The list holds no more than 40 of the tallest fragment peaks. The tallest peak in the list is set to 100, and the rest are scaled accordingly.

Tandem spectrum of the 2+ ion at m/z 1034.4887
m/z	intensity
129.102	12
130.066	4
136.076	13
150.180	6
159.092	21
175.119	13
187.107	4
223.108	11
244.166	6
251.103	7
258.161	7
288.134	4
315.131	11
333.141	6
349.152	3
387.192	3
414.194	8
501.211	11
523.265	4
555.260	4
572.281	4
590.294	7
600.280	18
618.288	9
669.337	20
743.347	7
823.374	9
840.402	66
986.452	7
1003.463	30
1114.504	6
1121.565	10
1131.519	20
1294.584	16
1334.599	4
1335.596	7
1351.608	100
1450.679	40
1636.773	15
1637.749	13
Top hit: VSSGTWVGYQYPGYRGYQ
Chance of being right: 0.99
Runners-up: nothing close
Molecular formula: C96H130N24O28
Monoisotopic mass: 2066.9486 Da
Error: +6.9 ppm
Backbone bonds with an ion: 10 of 17
From protein: Beta-crystallin B1 (CRYBB1, P53674)
Position in protein: 188-205
Taxon: Homo sapiens
Annotated peaks: Imm-Y (136.076), Imm-W (159.092), b2 (187.107), internal-TW (288.134), internal-SSGT (333.141), y3-H2O (349.152), b5-H2O (414.194), y4 (523.265), a6 (590.294), b6-H2O (600.280), b6 (618.288), y6 (743.347), y7-NH3 (823.374), y7 (840.402), y8 (1003.463), y9-NH3 (1114.504), y9 (1131.519), y10 (1294.584), y11 (1351.608), y12 (1450.679), y13 (1636.773)

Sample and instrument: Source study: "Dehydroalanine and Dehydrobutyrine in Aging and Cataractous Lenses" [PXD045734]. Taxonomy: Homo sapiens. Sample conditions: material: lens fiber cells; extract: urea-insoluble fraction; lens region: outer nucleus. Enzyme: trypsin. Run on Q Exactive, fragmented with HCD.